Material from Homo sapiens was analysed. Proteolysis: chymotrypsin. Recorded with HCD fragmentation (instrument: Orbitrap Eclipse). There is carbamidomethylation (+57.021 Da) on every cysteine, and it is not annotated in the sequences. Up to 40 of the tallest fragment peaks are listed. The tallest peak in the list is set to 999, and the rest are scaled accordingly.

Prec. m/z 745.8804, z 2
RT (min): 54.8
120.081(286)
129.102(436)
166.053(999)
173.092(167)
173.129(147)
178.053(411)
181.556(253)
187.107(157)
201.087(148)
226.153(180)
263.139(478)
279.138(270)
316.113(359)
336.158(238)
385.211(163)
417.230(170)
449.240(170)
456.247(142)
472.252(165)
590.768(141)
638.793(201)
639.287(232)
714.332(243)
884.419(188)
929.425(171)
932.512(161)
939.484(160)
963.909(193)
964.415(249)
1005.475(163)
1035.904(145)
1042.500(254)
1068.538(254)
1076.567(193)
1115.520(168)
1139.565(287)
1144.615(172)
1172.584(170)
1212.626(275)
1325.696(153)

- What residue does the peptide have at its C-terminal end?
  Methionine, symbol M.

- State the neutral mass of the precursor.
  (m/z − 1.00728) × 2 = 1489.746 Da.

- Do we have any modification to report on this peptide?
  Yes, modified as follows: oxidation on M15.

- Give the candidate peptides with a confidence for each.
  - AEDVGSNKGAIIGLM(+15.99)	0.99

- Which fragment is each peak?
  166.053: y1 +M(+15.99), 279.138: y2 +L, 336.158: y3 +G, 449.240: y4 +I, 932.512: y9, 1076.567: y11 +GS, 201.087: b2 +AE, 316.113: b3 +D, 929.425: b10, 1042.500: b11 +I, 1212.626: b13 +IG, 1325.696: b14 +L, 173.092: a2

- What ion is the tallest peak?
  The peak at m/z 166.053 is assigned to y1, which represents the last residue (M), charge 1+.

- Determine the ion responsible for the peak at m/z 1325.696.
  m/z 1325.696 is assigned as b14, that is, the first 14 residues (AEDVGSNKGAIIGL), charge 1+.